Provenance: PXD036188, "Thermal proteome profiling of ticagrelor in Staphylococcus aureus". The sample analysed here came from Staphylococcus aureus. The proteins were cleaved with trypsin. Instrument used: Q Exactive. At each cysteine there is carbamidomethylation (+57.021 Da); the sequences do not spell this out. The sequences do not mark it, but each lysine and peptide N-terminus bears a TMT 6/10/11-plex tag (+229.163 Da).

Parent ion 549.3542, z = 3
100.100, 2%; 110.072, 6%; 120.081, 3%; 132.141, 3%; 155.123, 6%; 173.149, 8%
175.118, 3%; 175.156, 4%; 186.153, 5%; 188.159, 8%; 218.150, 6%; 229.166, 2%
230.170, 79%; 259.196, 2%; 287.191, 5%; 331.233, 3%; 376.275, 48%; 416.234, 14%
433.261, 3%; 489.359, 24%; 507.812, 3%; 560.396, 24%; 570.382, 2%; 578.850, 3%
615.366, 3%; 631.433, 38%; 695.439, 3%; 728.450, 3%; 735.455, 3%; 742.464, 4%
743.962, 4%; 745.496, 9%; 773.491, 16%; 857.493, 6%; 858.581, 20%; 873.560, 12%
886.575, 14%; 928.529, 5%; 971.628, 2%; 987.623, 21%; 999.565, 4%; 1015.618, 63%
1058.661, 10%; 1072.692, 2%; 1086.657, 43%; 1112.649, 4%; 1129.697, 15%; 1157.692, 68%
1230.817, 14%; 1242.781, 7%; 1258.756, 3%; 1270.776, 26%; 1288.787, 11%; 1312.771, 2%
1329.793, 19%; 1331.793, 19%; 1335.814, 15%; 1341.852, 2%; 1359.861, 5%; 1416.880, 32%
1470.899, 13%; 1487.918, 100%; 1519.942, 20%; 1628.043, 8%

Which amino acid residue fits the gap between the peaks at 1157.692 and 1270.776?
It works out to 113.084, which fits leucine or isoleucine (L/I) (residue mass 113.084).

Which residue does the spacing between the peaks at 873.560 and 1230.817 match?
Subtraction gives 357.257, which matches the residue mass of lysine (K) with a TMT 6/10/11-plex tag (357.258).

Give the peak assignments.
- 376.28: y1 +K
- 489.36: y2 +I
- 560.40: y3 +A
- 631.43: y4 +A
- 873.56: y6 +LE
- 1230.82: y7 +K
- 1359.86: y8 +E
- 287.19: b1 +G
- 416.23: b2 +E
- 773.49: b3 +K
- 886.58: b4 +L
- 1015.62: b5 +E
- 1086.66: b6 +A
- 1157.69: b7 +A
- 1270.78: b8 +I
- 742.46: y5-H2O
- 1341.85: y8-H2O
- 259.20: a1
- 745.50: a3
- 858.58: a4
- 987.62: a5
- 1058.66: a6
- 1129.70: a7
- 1242.78: a8
- 230.17: cleaved tag

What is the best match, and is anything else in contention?
GEKLEAAIK [firm, 99%]

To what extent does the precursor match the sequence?
We calculate m/z 549.3534, so the error is +1.5 ppm.

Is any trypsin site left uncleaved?
1 in total, after K3.